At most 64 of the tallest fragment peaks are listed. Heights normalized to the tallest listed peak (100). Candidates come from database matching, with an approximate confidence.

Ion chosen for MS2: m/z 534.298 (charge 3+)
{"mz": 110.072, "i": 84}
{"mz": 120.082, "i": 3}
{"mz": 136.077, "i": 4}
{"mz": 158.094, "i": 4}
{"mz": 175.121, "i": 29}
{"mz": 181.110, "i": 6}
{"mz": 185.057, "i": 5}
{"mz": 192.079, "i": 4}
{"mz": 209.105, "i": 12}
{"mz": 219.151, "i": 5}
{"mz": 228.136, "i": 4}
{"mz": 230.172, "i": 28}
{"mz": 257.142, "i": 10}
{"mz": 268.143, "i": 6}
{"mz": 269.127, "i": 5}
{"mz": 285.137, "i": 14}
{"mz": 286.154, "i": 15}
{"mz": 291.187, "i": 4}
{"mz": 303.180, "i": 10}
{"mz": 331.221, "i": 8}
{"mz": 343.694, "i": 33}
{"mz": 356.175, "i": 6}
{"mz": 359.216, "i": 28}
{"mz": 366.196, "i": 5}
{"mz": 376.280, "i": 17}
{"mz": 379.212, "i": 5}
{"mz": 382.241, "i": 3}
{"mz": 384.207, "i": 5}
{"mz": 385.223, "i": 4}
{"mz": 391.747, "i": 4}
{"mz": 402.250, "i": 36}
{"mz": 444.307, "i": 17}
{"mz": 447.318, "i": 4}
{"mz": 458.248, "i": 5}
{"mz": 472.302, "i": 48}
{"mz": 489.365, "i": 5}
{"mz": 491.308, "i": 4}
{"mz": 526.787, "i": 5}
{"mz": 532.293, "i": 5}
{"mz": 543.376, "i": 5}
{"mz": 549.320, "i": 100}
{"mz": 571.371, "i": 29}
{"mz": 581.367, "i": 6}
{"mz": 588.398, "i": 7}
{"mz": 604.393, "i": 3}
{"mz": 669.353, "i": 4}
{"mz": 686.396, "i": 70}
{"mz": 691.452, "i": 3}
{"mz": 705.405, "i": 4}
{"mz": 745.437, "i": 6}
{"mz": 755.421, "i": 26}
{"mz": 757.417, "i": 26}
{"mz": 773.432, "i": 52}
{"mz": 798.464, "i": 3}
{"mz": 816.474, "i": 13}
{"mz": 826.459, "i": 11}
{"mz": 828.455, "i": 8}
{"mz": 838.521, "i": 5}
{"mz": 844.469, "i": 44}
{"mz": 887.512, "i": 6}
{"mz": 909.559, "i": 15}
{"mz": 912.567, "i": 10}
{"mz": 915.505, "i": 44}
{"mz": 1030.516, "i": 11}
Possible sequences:
#1 [TMT6plex]-ELVDSAAHFVQR [99%]
Intensity explained: 87%; Cleavages seen: 11 of 11; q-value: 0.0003; Protein: Transcriptional regulator, CdaR (Dhaf_4574, B8FWS7); Organism: Desulfitobacterium hafniense; Residues the ladder does not order: none
Fragment annotation: y1 175.121 | y2 303.180 | y3 402.250 | y4 549.320 | y5^2 343.694 | y6 757.417 | y6^2 379.212 | y7 828.455 | y8^2 458.248 | y9 1030.516 | b1 359.216 | b2 472.302 | b3 571.371 | b4 686.396 | b5 773.432 | b6 844.469 | b7 915.505 | b8^2 526.787 | y1-NH3 158.094 | y2-NH3 286.154 | y3-NH3 385.223 | y4-NH3 532.293 | y5-NH3 669.353 | b5-H2O 755.421 | b6-H2O 826.459 | a1 331.221 | a2 444.307 | a3 543.376 | a5 745.437 | a6 816.474 | a7 887.512 | int AH-CO 181.110 | int AH 209.105 | int VQ 228.136 | int HF-CO 257.142 | int HF 285.137 | int AHF 356.175 | int HFV 384.207 | immonium H 110.072 | immonium F 120.082 | whole tag 230.172

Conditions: The material is from Desulfitobacterium hafniense DCB-2. Experimental condition: strain: DCB-2; material: cells; extract: OFF-Gel peptide fraction; fraction: 05. Digestion protease: trypsin. MS instrument: Orbitrap Fusion Lumos | fragmentation: HCD.